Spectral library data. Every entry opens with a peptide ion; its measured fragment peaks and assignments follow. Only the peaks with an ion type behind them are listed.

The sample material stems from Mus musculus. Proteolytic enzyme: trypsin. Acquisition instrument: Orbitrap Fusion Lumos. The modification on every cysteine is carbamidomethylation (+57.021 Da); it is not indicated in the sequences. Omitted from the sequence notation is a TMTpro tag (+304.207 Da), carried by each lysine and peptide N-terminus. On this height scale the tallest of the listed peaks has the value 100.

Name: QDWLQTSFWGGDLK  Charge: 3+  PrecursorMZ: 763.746
[101.072, 23] = imm Q
[120.081, 70] = imm F
[159.092, 75] = imm W
[305.215, 24] = whole tag
[451.322, 30] = y(1)
[548.306, 47] = b(2)
[564.407, 36] = y(2)
[706.389, 16] = a(3)
[734.379, 100] = b(3)
[736.461, 23] = y(4)
[793.480, 62] = y(5)
[847.466, 78] = b(4)
[975.522, 17] = b(5)
[979.564, 18] = y(6)
Certainty: 99%

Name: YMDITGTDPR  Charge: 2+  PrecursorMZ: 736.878
[112.088, 2] = imm R-NH3
[136.076, 2] = imm Y
[158.093, 2] = y(1)-NH3
[175.120, 24] = y(1)
[254.163, 4] = y(2)-H2O
[255.146, 10] = y(2)-NH3
[272.173, 100] = y(2)
[305.217, 5] = whole tag
[440.287, 3] = a(1)
[468.280, 5] = b(1)
[599.319, 3] = b(2)
[714.348, 15] = b(3)
[759.404, 3] = y(7)
[827.434, 2] = b(4)
[928.484, 1] = b(5)
[1201.589, 3] = b(8)
Certainty: 99%

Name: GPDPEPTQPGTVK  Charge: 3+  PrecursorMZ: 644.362
[101.071, 14] = imm Q
[155.082, 9] = PG internal
[171.113, 10] = PT-CO internal
[181.098, 15] = PT-H2O internal
[199.109, 13] = PT internal
[209.094, 3] = PE-H2O internal
[212.103, 3] = TQ-H2O internal
[227.103, 7] = PE internal
[230.115, 3] = TQ internal
[238.119, 6] = PGT-H2O internal
[256.130, 8] = PGT internal
[305.216, 9] = whole tag
[309.156, 11] = PTQ-H2O internal
[327.166, 12] = PTQ internal
[345.729, 3] = y(4)-H2O^2
[362.238, 13] = b(1)
[394.257, 6] = y(5)-H2O^2
[403.261, 7] = y(5)^2
[451.322, 49] = y(1)
[458.283, 6] = y(6)-H2O^2
[550.391, 18] = y(2)
[574.318, 100] = b(3)
[651.440, 12] = y(3)
[671.369, 5] = b(4)
[690.447, 3] = y(4)-H2O
[708.460, 20] = y(4)
[772.419, 19] = a(5)
[787.503, 7] = y(5)-H2O
[800.414, 67] = b(5)
[805.516, 52] = y(5)
[916.542, 4] = y(6)-NH3
[980.503, 3] = b(7)-H2O
[998.519, 3] = b(7)
Certainty: 90%

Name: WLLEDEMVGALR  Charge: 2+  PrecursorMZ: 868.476
[112.088, 12] = imm R-NH3
[175.120, 46] = y(1)
[271.176, 14] = y(2)-NH3
[305.215, 29] = whole tag
[463.303, 31] = a(1)
[491.296, 33] = b(1)
[604.382, 25] = b(2)
[646.374, 28] = y(6)
[717.467, 15] = b(3)
[775.415, 100] = y(7)
[846.507, 17] = b(4)
[890.444, 29] = y(8)
[961.536, 29] = b(5)
[1019.483, 16] = y(9)
[1090.576, 25] = b(6)
[1245.650, 41] = y(11)
Certainty: 99%

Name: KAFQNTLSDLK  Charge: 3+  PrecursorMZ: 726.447
[120.081, 42] = imm F
[305.216, 51] = whole tag
[369.260, 16] = b(1)^2
[404.783, 25] = b(2)^2
[451.322, 100] = y(1)
[478.318, 34] = b(3)^2
[542.347, 27] = b(4)^2
[564.409, 86] = y(2)
[599.369, 65] = b(5)^2
[649.896, 55] = b(6)^2
[679.432, 32] = y(3)
[737.521, 27] = b(1)
[766.466, 85] = y(4)
[798.465, 15] = b(9)-H2O^2
[807.472, 42] = b(9)^2
[808.563, 15] = b(2)
[879.549, 36] = y(5)
[980.598, 16] = y(6)
[1094.640, 20] = y(7)
[1440.805, 15] = y(10)
Certainty: 99%